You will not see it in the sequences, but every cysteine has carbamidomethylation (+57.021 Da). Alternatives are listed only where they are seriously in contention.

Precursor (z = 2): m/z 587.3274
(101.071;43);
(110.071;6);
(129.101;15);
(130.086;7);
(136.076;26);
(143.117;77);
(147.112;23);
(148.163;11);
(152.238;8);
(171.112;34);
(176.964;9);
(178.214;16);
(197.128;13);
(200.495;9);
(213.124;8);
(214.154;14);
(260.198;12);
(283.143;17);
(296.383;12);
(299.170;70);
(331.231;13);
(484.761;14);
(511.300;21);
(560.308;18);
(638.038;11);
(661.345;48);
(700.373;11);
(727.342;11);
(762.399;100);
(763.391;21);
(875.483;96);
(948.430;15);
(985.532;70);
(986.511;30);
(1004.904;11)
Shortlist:
* AVQLTTNDAIK: 0.99
Modified residues: none
Elemental formula: C50H88N14O18
Mass error: +0.1 ppm
Explained intensity: 71%
Bonds covered: 8 of 10
Residues whose order the peaks leave open: A1-V2, N7-D8
Peaks accounted for: 147.112 -> y1, 260.198 -> y2, 331.231 -> y3, 560.308 -> y5, 661.345 -> y6, 762.399 -> y7, 875.483 -> y8, 171.112 -> b2, 299.170 -> b3, 129.101 -> y1-H2O, 130.086 -> y1-NH3, 985.532 -> y9-H2O, 986.511 -> y9-NH3, 143.117 -> a2, 101.071 -> imm Q

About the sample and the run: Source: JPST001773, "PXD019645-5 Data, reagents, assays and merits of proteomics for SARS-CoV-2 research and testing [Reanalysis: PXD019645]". The peptides result from digestion with trypsin. The experiment used Orbitrap Fusion Lumos as its mass spectrometer.